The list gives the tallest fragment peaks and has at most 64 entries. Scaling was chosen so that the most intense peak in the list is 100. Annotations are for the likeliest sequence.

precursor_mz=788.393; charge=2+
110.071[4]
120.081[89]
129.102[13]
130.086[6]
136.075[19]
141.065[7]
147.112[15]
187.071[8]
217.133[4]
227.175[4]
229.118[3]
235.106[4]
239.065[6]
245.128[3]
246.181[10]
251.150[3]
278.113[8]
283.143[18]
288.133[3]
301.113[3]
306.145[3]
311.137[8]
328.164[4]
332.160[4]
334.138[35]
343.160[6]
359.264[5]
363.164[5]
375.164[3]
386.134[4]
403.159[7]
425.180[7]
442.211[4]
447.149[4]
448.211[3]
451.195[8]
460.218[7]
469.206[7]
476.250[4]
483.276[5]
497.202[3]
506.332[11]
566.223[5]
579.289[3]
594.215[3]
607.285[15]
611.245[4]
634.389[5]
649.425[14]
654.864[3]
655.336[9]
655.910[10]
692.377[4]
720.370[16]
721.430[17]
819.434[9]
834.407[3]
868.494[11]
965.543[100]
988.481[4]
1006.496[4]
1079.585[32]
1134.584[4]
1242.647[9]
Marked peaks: 147.112: y1 +K | 246.181: y2 +V | 359.264: y3 +I | 506.332: y4 +F | 634.389: y5 +Q | 868.494: y7 +FS | 965.543: y8 +P | 483.276: y8++ | 1079.585: y9 +N | 1242.647: y10 +Y | 187.071: b2 +AD | 334.138: b3 +F | 497.202: b4 +Y | 611.245: b5 +N | 129.102: y1-H2O | 130.086: y1-NH3 | 594.215: b5-NH3 | 306.145: a3 | 469.206: a4 | 217.133: internal-PF-CO | 235.106: internal-FS | 245.128: internal-PF | 278.113: internal-YN | 283.143: internal-FY-CO | 311.137: internal-FY | 332.160: internal-PFS | 363.164: internal-FSQ | 375.164: internal-YNP | 425.180: internal-FYN | 460.218: internal-PFSQ | 476.250: internal-SQFI | 607.285: internal-PFSQF | 720.370: internal-PFSQFI | 120.081: Imm-F | 136.075: Imm-Y
Best match: ADFYNPFSQFIVK
Estimated probability: 0.99
Close rivals: none
Explained intensity: 75%
Bond coverage: 10 of 12
Organism: Vibrio cholerae
Neutral mass: 1574.771 Da
Residues the ladder does not order: A1-D2, F7-S8

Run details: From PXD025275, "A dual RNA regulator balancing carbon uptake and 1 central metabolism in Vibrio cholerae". The biological material was derived from Vibrio cholerae O1 biovar El Tor str. N16961. Co-immunoprecipitation proteomics to identify proteins binding the small protein VcdP in Vibrio cholerae. Wild-type cells carrying an empty vector control or a SPA-tagged VcdP over-expression plasmid were pulled down with anti-FLAG antibody, in three replicates each. The sample: material: cell lysate immunoprecipitate; genotype: wild type with SPA-tagged vcdP over-expression plasmid; treatment: anti-FLAG pull-down; medium: LB; time: mid-log phase. Proteins were proteolysed with trypsin. Setup: Q Exactive Plus, HCD.